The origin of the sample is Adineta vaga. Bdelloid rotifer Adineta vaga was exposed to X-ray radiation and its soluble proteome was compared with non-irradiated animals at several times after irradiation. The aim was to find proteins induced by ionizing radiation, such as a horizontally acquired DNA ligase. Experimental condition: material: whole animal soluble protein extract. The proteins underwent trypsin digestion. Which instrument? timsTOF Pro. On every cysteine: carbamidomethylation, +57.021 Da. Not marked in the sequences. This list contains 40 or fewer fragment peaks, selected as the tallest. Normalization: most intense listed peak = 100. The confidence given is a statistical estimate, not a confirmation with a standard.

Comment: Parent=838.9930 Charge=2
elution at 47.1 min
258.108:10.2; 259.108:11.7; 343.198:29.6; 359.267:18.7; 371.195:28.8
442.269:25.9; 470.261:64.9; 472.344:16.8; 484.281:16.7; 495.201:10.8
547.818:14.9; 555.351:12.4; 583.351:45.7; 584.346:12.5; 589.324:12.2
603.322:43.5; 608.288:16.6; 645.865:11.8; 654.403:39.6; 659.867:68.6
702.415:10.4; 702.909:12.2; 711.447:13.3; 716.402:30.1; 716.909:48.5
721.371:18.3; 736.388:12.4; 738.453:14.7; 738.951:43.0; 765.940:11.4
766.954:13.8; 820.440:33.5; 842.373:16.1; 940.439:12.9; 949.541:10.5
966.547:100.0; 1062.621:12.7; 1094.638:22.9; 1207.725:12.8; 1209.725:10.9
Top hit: AEGIVIKPMHEILVK, probability 99%
Mods: none
Molecular formula: C77H133N19O20S
Precursor error: +1.2 ppm
Explained intensity: 74%
Backbone bonds with an ion: 11 of 14
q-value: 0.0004
Precursor neutral mass: 1675.971 Da
Order not fixed by the main ion series: A1-E2, P8-M9, H10-E11
Peak identities: 258.108: b3+; 343.198: a4+; 359.267: y3+; 371.195: b4+; 442.269: a5+; 470.261: b5+; 472.344: y4+; 495.201: internal PMHE; 547.818: y9++; 555.351: a6+; 583.351: b6+; 603.322: b11++; 608.288: internal PMHEI; 659.867: b12++; 711.447: b7+; 716.402: b13++; 716.909: b13++ isotope; 721.371: internal PMHEIL; 738.453: y6+; 738.951: y13++; 765.940: b14++; 966.547: y8+; 1094.638: y9+; 1207.725: y10+